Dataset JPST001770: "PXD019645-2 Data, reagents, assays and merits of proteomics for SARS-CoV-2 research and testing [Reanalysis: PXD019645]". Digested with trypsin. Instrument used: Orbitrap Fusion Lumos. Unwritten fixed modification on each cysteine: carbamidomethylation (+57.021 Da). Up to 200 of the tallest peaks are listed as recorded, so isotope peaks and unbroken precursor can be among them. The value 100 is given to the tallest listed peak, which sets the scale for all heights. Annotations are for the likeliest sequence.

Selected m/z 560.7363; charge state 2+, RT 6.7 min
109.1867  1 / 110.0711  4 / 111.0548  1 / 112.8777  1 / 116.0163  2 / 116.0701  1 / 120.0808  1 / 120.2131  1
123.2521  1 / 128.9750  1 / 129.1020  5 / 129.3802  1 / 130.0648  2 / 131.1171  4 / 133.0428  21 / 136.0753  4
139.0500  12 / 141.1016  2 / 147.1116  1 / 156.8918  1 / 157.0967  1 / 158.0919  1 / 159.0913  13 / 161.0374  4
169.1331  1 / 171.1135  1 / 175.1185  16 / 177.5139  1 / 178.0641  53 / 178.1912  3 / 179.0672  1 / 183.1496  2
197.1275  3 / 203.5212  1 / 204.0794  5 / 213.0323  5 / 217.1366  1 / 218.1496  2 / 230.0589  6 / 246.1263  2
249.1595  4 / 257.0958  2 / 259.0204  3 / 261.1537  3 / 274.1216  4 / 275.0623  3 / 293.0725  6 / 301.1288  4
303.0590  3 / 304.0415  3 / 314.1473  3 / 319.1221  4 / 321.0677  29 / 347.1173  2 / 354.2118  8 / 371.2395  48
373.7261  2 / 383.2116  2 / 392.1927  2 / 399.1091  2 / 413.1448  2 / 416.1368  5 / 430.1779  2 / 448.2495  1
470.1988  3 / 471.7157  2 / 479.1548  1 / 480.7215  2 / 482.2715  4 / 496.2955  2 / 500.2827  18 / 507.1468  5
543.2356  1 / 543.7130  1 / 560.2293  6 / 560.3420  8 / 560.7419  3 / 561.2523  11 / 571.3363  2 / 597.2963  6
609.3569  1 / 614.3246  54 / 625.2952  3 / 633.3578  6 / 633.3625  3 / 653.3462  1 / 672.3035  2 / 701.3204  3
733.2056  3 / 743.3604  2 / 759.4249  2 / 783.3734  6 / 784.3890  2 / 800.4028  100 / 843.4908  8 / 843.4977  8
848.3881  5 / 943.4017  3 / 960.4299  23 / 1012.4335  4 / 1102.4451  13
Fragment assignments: 175.12 is y1 +R, 371.24 is y3 +PV, 500.28 is y4 +E, 614.32 is y5 +N, 800.40 is y6 +W, 960.43 is y7 +C, 480.72 is y7(2+), 321.07 is b2 +CC, 507.15 is b3 +W, 158.09 is y1-NH3, 354.21 is y3-NH3, 482.27 is y4-H2O, 597.30 is y5-NH3, 783.37 is y6-NH3, 392.19 is y6-NH3(2+), 943.40 is y7-NH3, 471.72 is y7-H2O(2+), 303.06 is b2-H2O, 733.21 is b5-NH3, 133.04 is a1, 293.07 is a2, 479.15 is a3, 169.13 is internal PV-CO, 197.13 is internal PV, 301.13 is internal WN, 319.12 is internal CW-CO, 347.12 is internal CW, 159.09 is imm. W
Peptide candidates:
1. CCWNEPVR | 0.99
Modified residues: only the fixed ones; Calculated monoisotopic mass: 1119.4590 Da; Explained intensity: 58%; Precursor neutral mass: 1119.458 Da